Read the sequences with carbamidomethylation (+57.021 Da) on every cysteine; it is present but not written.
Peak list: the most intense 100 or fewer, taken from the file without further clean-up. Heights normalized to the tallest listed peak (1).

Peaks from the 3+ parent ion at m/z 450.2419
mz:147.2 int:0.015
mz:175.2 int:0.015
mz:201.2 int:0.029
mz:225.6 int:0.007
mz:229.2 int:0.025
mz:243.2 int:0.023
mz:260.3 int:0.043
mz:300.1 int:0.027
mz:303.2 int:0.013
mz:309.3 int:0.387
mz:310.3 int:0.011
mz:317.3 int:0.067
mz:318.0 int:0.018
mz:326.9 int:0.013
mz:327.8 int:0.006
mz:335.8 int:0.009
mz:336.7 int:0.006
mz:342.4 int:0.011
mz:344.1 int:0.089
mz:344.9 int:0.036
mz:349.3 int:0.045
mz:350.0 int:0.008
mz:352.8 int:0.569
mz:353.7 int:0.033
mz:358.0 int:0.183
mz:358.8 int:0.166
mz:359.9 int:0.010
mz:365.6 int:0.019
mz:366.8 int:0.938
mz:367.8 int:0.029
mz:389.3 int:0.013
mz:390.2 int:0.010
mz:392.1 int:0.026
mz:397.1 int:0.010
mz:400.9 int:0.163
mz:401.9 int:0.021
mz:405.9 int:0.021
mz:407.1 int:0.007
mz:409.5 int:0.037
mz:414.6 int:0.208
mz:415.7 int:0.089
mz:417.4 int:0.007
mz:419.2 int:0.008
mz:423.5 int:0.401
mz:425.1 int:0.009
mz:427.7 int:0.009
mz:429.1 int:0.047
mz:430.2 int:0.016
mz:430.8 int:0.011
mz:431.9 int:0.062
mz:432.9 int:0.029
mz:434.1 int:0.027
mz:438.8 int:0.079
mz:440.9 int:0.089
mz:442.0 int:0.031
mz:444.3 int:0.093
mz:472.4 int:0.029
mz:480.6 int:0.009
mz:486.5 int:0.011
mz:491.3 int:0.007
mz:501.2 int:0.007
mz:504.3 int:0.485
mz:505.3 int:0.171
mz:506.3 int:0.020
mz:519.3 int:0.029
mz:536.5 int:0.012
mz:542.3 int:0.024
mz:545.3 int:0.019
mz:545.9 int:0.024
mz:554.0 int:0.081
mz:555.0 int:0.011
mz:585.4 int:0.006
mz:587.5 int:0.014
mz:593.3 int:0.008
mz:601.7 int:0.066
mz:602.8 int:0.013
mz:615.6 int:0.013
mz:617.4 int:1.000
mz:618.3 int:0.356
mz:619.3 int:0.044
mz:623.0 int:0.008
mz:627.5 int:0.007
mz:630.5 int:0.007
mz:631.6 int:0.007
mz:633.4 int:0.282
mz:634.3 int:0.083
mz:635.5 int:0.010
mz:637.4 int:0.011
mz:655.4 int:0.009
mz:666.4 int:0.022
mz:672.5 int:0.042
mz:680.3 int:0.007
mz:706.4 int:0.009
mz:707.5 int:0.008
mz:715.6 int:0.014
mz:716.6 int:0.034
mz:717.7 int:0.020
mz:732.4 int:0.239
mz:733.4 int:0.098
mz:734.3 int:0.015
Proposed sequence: NKFENVLDEIK
Match confidence: very strong, 99%
Calculated monoisotopic mass: 1347.7034 Da | Precursor error: +0.3 ppm | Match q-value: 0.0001 | Order taken from the database: N1-K2, F3-E4, D8-K11
Peak labels:
mz,ion
309.3,y_5++
317.3,b_5++
366.8,b_6++
414.6,b_7-H2O++ or b_7-NH3++
423.5,b_7++
444.3,precursor-H2O+++
504.3,y_4
505.3,y_4 M+1
519.3,b_4
554.0,y_9++
617.4,y_5
618.3,y_5 M+1
633.4,b_5
634.3,b_5 M+1
716.6,y_6
717.7,y_6 M+1
732.4,b_6
733.4,b_6 M+1

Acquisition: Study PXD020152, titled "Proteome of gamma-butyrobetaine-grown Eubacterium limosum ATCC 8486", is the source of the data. In terms of species, the sample is from Eubacterium limosum. Experimental condition: strain: ATCC 8486; genome: CP019962.1; material: cells; treatment: gamma-butyrobetaine as growth substrate; dose: 50 mM; medium: defined anaerobic low salt medium. Cleaved with trypsin. For these measurements the instrument was Orbitrap Fusion. Low-resolution MS/MS; allow 0.5 m/z on fragment masses.